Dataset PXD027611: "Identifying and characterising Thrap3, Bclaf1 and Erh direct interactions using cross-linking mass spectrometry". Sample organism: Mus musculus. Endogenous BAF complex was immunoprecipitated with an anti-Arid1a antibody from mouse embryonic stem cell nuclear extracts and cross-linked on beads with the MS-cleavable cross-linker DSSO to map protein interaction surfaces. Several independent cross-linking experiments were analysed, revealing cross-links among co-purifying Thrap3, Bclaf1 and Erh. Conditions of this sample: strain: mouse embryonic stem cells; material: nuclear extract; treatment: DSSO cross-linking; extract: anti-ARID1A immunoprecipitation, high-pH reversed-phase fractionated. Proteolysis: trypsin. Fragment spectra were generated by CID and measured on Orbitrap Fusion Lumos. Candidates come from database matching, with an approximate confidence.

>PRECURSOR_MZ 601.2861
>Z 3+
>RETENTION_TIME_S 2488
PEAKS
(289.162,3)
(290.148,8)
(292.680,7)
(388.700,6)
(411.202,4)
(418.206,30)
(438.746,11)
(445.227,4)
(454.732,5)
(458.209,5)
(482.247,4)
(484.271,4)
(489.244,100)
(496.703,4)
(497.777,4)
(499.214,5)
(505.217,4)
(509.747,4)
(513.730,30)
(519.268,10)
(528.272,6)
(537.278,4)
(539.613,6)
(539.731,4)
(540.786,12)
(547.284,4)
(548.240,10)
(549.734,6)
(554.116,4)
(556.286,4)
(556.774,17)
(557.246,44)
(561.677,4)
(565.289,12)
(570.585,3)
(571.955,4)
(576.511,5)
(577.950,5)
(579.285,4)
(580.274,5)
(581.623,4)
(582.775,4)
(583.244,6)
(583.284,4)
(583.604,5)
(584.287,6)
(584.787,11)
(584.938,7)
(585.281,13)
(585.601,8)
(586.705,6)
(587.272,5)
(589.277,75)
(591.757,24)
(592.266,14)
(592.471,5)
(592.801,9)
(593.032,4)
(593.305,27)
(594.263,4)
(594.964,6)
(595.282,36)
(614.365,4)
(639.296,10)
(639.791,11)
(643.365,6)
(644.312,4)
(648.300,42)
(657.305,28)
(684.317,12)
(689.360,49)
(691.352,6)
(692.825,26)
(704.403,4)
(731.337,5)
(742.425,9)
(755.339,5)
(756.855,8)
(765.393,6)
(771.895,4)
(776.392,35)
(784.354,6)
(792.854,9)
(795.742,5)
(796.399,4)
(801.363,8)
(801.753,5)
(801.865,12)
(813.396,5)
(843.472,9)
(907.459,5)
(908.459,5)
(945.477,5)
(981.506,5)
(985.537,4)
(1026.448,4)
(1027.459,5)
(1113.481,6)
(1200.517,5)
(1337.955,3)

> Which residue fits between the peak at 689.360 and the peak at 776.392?
Subtraction gives 87.032, which matches the residue mass of serine (S) (87.032).

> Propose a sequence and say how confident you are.
1. SIMHPSMNQSSIAQDR 99%

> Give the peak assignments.
y4 = 489.244, y6 = 689.360, b10(2+) = 557.246, b12-18(2+) = 648.300, prec-18(3+) = 595.282, y7 = 776.392, b9(2+) = 513.730, y3 = 418.206, b12(2+) = 657.305, b13(2+) = 692.825, b11-18(2+) = 591.757, y14(2+) M+1 = 801.865, b13-17(2+) = 684.317, b10-18(2+) = 548.240, y14-17(2+) = 792.854, y2 = 290.148, b14(2+) = 756.855, y14(2+) = 801.363, y7(2+) = 388.700, b7 = 784.354, b10 = 1113.481, b11 = 1200.517, b9 = 1026.448, y9(2+) = 509.747, b9-17(2+) = 505.217

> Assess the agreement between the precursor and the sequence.
That is an error of +6.5 ppm, since the calculated m/z is 601.2822.